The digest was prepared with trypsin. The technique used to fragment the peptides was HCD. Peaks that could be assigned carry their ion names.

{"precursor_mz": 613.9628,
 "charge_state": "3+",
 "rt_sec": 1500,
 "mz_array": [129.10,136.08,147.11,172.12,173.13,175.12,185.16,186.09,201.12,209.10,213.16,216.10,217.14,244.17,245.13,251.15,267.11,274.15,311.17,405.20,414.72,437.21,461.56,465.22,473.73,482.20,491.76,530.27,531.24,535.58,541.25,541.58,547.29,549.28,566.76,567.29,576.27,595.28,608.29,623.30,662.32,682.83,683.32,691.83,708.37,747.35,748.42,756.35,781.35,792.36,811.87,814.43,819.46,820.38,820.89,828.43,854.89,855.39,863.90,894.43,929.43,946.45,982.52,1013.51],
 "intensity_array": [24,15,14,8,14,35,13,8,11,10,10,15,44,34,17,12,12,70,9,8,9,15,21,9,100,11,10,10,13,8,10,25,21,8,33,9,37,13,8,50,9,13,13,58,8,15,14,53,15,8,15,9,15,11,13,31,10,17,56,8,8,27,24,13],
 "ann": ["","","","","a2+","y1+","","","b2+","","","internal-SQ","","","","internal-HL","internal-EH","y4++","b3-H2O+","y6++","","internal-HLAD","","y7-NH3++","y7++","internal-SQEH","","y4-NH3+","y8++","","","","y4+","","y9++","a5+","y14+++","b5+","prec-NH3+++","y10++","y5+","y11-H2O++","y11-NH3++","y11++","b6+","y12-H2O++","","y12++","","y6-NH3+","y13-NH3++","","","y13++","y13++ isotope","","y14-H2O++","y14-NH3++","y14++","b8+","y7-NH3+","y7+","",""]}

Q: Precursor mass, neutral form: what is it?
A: 1838.867 Da, obtained as 3 × (m/z − 1.00728).

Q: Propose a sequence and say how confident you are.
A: {"ISQEHLADHFDSRER": "firm, 99%"}